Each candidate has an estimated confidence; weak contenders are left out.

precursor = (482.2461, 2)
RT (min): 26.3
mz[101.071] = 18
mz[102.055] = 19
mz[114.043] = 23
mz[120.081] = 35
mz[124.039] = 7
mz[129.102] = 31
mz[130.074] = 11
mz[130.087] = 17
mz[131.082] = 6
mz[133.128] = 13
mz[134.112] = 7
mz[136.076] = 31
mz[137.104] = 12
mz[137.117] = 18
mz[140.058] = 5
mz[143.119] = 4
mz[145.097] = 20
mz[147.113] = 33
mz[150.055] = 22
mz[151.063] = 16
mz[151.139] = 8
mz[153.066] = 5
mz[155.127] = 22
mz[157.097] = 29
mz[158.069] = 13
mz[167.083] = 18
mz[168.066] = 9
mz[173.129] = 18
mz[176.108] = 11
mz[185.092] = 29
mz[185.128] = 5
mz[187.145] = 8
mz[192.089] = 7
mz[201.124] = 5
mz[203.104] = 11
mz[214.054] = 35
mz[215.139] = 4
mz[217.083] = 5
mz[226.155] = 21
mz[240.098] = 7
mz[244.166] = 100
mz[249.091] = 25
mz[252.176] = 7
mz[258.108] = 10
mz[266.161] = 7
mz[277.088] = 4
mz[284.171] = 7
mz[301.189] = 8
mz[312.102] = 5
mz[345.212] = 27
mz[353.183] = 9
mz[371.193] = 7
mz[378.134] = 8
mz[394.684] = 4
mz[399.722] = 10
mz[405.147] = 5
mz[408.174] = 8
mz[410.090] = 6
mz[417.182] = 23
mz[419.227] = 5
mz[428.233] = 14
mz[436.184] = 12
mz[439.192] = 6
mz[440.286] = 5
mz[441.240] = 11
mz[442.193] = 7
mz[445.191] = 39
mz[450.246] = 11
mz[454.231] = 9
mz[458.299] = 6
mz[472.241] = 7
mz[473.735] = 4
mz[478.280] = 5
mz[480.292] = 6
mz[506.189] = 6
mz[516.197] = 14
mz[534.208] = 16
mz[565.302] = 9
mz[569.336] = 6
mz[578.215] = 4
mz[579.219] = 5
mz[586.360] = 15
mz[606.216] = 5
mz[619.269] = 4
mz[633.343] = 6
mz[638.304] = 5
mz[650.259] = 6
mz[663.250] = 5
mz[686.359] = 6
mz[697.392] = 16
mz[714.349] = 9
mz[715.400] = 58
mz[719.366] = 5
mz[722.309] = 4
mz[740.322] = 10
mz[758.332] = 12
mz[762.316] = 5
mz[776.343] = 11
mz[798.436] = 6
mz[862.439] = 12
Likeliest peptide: TPEASPEPK(+8.01), possible, 45%; GDFDVSVPK, unlikely, 5%
More than one sequence is compatible with the scan.
Neutral mass: 962.478 Da
Fragment matches for the leading candidate: {"y1": 155.127, "y2": 252.176, "y4": 478.280, "y5": 565.302, "y8": 862.439, "y1-H2O": 137.117, "prec-NH3++": 473.735, "Imm-E": 102.055}

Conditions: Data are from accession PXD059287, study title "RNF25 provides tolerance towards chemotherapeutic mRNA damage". Species of origin: Homo sapiens. Experimental condition: strain: HAP1; material: cells; dose: 5 µM; time: 4 hours; extract: diGly (ubiquitin remnant) peptide enrichment. The sample was digested using trypsin. Setup: Q Exactive Plus, HCD.